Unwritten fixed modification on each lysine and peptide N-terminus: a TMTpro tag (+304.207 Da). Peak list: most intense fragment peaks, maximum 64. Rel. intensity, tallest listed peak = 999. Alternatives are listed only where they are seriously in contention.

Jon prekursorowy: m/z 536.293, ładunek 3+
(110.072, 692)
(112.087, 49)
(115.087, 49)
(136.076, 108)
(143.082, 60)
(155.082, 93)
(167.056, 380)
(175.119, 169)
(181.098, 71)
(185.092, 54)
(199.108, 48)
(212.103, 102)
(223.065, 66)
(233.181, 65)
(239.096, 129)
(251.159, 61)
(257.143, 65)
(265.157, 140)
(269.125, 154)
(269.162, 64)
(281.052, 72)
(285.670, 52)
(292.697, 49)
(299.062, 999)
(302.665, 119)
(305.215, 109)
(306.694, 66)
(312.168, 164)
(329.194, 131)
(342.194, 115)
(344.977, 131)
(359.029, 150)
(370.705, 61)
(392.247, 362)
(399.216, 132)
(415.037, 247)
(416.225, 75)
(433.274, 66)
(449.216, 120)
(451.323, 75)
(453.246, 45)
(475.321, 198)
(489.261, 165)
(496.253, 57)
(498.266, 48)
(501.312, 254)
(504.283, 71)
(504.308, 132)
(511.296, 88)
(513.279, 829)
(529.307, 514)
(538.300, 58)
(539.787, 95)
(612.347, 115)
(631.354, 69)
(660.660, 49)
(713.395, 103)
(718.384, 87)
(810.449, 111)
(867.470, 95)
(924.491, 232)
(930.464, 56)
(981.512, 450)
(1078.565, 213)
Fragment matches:
| m/z | ion |
|---|---|
| 175.119 | y1 |
| 329.194 | y3 |
| 416.225 | y4 |
| 513.279 | y5 |
| 257.143 | y5(2+) |
| 612.347 | y6 |
| 713.395 | y7 |
| 810.449 | y8 |
| 867.470 | y9 |
| 924.491 | y10 |
| 981.512 | y11 |
| 1078.565 | y12 |
| 539.787 | y12(2+) |
| 392.247 | b1 |
| 529.307 | b2 |
| 265.157 | b2(2+) |
| 342.194 | b4(2+) |
| 370.705 | b5(2+) |
| 399.216 | b6(2+) |
| 498.266 | b8(2+) |
| 312.168 | y3-NH3 |
| 496.253 | y5-NH3 |
| 511.296 | b2-H2O |
| 489.261 | b8-H2O(2+) |
| 501.312 | a2 |
| 155.082 | internal-PG |
| 181.098 | internal-PT-H2O |
| 185.092 | internal-PS |
| 199.108 | internal-PT |
| 212.103 | internal-PGG |
| 269.125 | internal-PGGG |
| 110.072 | imm(H) |
| 112.087 | imm(R-NH3) |
| 305.215 | tag ion |
Candidate peptides:
1. SHPGGGPTVPSPGR - 99%
Elemental formula: C63[13C]7H112N20[15N]2O21
Intensity explained: 61%
Bonds covered: 12 of 13
Precursor neutral mass: 1605.857 Da
Stretches of unproven order: P12-G13

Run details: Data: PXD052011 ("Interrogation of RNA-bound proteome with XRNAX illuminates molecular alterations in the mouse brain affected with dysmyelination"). Taxonomy: Mus musculus. Conditions of this sample: material: whole brain. Peptides were produced with trypsin as the protease. Fragmentation: HCD; instrument: Q Exactive HF-X.